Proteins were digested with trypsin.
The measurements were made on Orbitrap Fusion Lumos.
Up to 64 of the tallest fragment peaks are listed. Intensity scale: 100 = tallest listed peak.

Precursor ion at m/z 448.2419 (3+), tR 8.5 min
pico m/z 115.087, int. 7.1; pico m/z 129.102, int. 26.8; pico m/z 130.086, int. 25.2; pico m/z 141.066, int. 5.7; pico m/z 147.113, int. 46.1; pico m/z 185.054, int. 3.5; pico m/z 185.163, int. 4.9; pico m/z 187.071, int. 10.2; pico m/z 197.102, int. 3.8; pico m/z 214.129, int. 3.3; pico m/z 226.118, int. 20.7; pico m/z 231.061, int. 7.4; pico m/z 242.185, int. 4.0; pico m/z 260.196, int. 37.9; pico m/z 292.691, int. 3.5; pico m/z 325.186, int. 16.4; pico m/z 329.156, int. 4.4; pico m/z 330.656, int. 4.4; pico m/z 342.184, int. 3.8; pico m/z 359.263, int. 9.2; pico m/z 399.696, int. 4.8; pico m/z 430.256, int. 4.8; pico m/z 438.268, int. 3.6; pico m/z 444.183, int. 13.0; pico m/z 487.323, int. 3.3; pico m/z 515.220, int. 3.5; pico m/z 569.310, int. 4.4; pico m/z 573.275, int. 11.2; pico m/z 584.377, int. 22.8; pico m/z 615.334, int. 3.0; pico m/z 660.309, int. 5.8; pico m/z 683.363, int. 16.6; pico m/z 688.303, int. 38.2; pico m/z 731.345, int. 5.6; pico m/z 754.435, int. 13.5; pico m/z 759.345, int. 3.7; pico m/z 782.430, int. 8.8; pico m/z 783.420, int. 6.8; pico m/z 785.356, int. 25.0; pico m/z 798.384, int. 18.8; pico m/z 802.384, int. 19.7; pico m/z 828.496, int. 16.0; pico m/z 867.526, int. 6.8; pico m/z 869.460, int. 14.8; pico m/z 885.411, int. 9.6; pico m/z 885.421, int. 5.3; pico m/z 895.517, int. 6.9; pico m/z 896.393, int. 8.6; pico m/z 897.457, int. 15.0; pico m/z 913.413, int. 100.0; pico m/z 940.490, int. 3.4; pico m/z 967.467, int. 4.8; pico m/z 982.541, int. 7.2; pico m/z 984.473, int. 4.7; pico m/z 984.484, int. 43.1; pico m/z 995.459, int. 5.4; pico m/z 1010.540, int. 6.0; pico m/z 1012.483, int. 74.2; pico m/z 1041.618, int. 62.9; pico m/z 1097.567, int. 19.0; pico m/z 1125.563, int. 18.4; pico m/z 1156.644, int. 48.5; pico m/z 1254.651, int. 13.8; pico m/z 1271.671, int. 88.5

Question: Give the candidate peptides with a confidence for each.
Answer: ADDGRPFPQVIK [almost certain]

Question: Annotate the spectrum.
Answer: y11 1271.671; y9 1041.618; y10 1156.644; y1 147.113; y2 260.196; y1-H2O 129.102; y1-NH3 130.086; y5 584.377; int PQV 325.186; y7 828.496; y11-NH3 1254.651; int DDGR 444.183; b2 187.071; y3 359.263; a7 731.345; int PFPQV 569.310; int DGR 329.156; y2-H2O 242.185; b7 759.345; int PQVI 438.268; y5(2+) 292.691; b5 515.220; y4 487.323